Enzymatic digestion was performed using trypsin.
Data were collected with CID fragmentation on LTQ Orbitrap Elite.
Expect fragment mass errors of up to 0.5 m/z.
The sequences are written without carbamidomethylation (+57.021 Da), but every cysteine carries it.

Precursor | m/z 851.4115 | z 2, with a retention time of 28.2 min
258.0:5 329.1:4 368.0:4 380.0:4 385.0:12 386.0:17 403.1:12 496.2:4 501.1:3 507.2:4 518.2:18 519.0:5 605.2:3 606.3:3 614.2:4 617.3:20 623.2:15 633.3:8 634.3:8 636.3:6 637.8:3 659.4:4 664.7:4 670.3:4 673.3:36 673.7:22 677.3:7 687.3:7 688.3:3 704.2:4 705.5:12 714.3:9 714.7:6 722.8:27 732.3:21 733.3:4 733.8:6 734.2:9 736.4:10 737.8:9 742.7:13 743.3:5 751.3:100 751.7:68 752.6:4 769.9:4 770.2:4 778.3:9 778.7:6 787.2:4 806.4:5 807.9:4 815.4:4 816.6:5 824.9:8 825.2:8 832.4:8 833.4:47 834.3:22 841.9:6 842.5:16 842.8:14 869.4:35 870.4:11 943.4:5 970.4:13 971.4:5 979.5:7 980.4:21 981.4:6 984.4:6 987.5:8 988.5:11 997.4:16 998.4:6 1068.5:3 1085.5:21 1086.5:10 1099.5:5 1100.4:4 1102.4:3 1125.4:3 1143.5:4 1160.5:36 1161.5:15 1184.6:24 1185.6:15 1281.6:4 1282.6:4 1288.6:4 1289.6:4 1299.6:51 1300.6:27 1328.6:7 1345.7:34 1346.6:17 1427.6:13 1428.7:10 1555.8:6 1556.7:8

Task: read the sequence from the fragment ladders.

Precursor m/z 851.4115, charge 2+, neutral mass 1700.808 Da.

y series, C-terminal end first, starting from the mass of water plus a proton (19.018):
y(n) 403.1: +384.1 = a stretch of undetermined residues
y(n) 518.2: +115.1 = D
y(n) 617.3: +99.1 = V
y(n) 732.3: +115.0 = D
y(n) 869.4: +137.1 = H
y(n) 997.4: +128.0 = K/Q
y(n) 1160.5: +163.1 = Y
y(n) 1288.6: +128.1 = K/Q
y(n) 1345.7: +57.1 = G
End of the y ladder to MH+: 356.1 = a stretch of undetermined residues

The b ions, taken from the N-terminus, build up from a proton (1.007):
b(n) 833.4: +832.4 = a stretch of undetermined residues
b(n) 970.4: +137.0 = H
b(n) 1085.5: +115.1 = D
b(n) 1184.6: +99.1 = V
b(n) 1299.6: +115.0 = D
b(n) 1427.6: +128.0 = K/Q
b(n) 1555.8: +128.2 = K/Q
Gap between the last b ion and the whole peptide (MH+, less water): 128.0 = K/Q

The steps fix [356.1]G(K/Q)Y(K/Q)HDVD(K/Q)(K/Q)(K/Q), where a mass stands for residues that they leave open.

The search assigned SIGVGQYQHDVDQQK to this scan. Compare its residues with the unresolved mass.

SIGV weighs 356.206, for the gap of 356.1.
Whole peptide: calculated 1700.812 Da, measured 1700.808.

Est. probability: 0.99
Peak identities: y3 (403.1); y4 (518.2); y4 13C (519.0); y5 (617.3); y11++ (673.3); a7 (677.3); b7-H2O (687.3); b7 or b13-H2O++ (705.5); y6-H2O or b13++ (714.3); y12++ (722.8); y6 (732.3); y6 13C (733.3); y13++ (751.3); b14++ (778.3); y14++ (807.9); b8-H2O (815.4); b8 (833.4); b8 13C (834.3); precursor-H2O++ (842.5); y7 (869.4); y7 13C (870.4); b9 (970.4); b9 13C (971.4); y8-H2O (979.5); y8-NH3 (980.4); y8-NH3 13C (981.4); y8 (997.4); y8 13C (998.4); b10-NH3 (1068.5); b10 (1085.5); b10 13C (1086.5); y9-NH3 (1143.5); y9 (1160.5); y9 13C (1161.5); b11 (1184.6); b11 13C (1185.6); b12-H2O (1281.6); y10 (1288.6); y10 13C (1289.6); b12 (1299.6); b12 13C (1300.6); y11-NH3 (1328.6); y11 (1345.7); y11 13C (1346.6); b13 (1427.6); b13 13C (1428.7); b14 (1555.8)